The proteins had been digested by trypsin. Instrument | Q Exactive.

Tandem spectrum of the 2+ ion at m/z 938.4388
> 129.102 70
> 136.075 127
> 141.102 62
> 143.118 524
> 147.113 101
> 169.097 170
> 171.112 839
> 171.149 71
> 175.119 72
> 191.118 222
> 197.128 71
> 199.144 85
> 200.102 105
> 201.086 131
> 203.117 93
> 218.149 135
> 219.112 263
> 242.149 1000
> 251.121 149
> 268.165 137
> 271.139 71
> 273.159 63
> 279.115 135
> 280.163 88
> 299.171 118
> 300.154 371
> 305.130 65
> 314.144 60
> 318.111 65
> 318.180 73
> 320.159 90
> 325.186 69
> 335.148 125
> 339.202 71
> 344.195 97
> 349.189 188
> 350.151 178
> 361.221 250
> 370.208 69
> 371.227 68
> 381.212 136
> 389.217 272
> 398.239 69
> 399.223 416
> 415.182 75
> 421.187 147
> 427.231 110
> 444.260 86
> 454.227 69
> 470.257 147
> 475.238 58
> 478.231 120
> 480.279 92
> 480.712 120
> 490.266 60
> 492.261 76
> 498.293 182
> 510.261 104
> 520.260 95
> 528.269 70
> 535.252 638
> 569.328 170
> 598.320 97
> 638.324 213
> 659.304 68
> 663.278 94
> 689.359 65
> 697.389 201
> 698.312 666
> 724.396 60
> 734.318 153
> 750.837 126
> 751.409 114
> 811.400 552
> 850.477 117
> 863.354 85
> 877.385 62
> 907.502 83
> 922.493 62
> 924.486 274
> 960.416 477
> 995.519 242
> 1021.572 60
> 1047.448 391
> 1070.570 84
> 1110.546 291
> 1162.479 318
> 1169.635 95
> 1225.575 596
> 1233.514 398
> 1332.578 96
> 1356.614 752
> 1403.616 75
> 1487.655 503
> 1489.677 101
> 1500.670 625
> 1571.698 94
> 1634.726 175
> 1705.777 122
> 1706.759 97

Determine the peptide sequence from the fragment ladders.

The precursor at m/z 938.4388, charge 2+, has a neutral mass of 1874.863 Da.

y series, read from the C-terminus, beginning at water plus a proton (19.018):
y1 147.113: +128.095 = K
y2 218.149: +71.036 = A
y3 349.189: +131.040 = M
y4 478.231: +129.042 = E
y5 535.252: +57.021 = G
y6 698.312: +163.060 = Y
y7 811.400: +113.088 = L/I
y8 924.486: +113.086 = L/I
y9 995.519: +71.033 = A
y10 1110.546: +115.027 = D
y11 1225.575: +115.029 = D
y12 1356.614: +131.039 = M
y13 1487.655: +131.041 = M
y14 1634.726: +147.071 = F
Final y -> MH+: 241.14 = perhaps L/I + Q (order unknown)

b-ion series, N-terminus onward, starting at 1.007 (a proton):
b2 171.112: +170.105 = perhaps A + V, or G + L/I (order unknown)
b3 242.149: +71.037 = A
b4 389.217: +147.068 = F
b5 520.260: +131.043 = M

That gives [gap 170.105]AFMMDDALLYGEMAK; these steps do not settle the rest. Each L may be isoleucine.

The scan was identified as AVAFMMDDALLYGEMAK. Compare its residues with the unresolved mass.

Gap 170.105 -> AV (170.106)
The peptide's calculated mass is 1874.862 Da.

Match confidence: confident
What each peak is: [(129.102, "y1-H2O"), (136.075, "Y immonium"), (143.118, "a2"), (147.113, "y1"), (171.112, "b2"), (191.118, "internal AF-CO"), (218.149, "y2"), (219.112, "internal AF"), (242.149, "b3"), (251.121, "internal FM-CO"), (279.115, "internal FM"), (300.154, "internal DAL"), (318.111, "internal GEM"), (318.180, "internal VAF"), (349.189, "y3"), (350.151, "internal AFM"), (361.221, "a4"), (389.217, "b4"), (415.182, "internal DDAL"), (454.227, "y8-NH3++"), (478.231, "y4"), (492.261, "a5"), (520.260, "b5"), (535.252, "y5"), (698.312, "y6"), (811.400, "y7"), (924.486, "y8"), (995.519, "y9"), (1110.546, "y10"), (1225.575, "y11"), (1356.614, "y12"), (1487.655, "y13"), (1634.726, "y14")]